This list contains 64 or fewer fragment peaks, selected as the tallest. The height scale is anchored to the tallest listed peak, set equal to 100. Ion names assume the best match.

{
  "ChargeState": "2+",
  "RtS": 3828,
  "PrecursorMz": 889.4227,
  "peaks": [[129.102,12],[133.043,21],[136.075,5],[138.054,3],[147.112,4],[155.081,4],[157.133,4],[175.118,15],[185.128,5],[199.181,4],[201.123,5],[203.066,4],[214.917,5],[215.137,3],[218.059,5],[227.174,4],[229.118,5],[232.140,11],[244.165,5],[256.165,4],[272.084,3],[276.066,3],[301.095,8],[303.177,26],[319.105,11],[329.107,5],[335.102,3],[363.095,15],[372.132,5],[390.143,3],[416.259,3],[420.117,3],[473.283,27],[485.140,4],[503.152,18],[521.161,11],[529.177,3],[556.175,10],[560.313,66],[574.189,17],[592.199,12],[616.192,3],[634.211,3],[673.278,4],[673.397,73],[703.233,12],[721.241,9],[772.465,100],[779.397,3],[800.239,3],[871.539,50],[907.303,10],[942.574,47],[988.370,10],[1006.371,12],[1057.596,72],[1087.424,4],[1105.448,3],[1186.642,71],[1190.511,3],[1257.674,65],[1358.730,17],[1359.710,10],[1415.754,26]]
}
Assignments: imm C(cam) 133.043; internal IA-CO 157.133; y1 175.118; internal IA 185.128; internal IS 201.123; b2 203.066; internal C[+57.0215]G 218.059; y2 232.140; internal DC[+57.0215] 276.066; internal C[+57.0215]GT-H2O 301.095; y3 303.177; internal C[+57.0215]GT 319.105; a3 335.102; b3 363.095; internal C[+57.0215]GTA 390.143; y4 416.259; b4 420.117; y5 473.283; b5-H2O 503.152; b5 521.161; y6 560.313; b6-H2O 574.189; b6 592.199; y7 673.397; b7-H2O 703.233; b7 721.241; y8 772.465; y16-H2O++ 779.397; y9 871.539; b9 907.303; y10 942.574; b10-H2O 988.370; b10 1006.371; y11 1057.596; b11-H2O 1087.424; b11 1105.448; y12 1186.642; y13 1257.674; y14 1358.730; y15 1415.754
Proposed sequence: SDC[+57.0215]GTAEDAVVISGIAGR - 99%
Elemental formula: C71H120N22O29S; Monoisotopic mass: 1776.8312 Da; Bond coverage: 16 of 17; Organism: Nasonia vitripennis; Neutral mass: 1776.831 Da; Order not shown by the fragments: S1-D2

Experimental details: organism=Nasonia vitripennis. The proteins underwent trypsin digestion. Instrument | Q Exactive HF.